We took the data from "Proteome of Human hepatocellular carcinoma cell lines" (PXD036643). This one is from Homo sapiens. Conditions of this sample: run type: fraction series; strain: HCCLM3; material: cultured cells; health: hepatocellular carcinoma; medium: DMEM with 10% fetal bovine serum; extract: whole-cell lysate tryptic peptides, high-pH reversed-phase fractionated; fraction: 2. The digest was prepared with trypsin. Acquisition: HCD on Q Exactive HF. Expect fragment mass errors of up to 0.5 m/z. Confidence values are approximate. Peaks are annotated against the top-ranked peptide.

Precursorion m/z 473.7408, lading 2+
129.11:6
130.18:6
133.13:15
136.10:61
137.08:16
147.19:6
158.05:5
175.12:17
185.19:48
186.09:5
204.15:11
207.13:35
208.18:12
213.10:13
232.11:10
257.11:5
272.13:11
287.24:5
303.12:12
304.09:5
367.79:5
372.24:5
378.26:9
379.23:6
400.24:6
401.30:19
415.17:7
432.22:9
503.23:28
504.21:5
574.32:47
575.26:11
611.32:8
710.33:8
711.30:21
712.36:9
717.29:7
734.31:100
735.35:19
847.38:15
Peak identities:
175.12	y1
432.22	y3
503.23	y4
574.32	y5
734.31	y6
367.79	y6^2+
847.38	y7
213.10	b2
158.05	y1-17
287.24	y2-17
717.29	y6-17
185.19	a2
504.21	y4 13C
575.26	y5 13C
735.35	y6 13C
Peptide: VLC[+57.0215]AAQER
Assignment confidence: 0.99
PTMs: carbamidomethylation on C3
Formula: C38H67N13O13S
Precursor error: -3.3 ppm
Explained intensity: 52%
Bonds covered: 6 of 7
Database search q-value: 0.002
Measured neutral mass: 945.467 Da
Residues whose order the peaks leave open: Q6-E7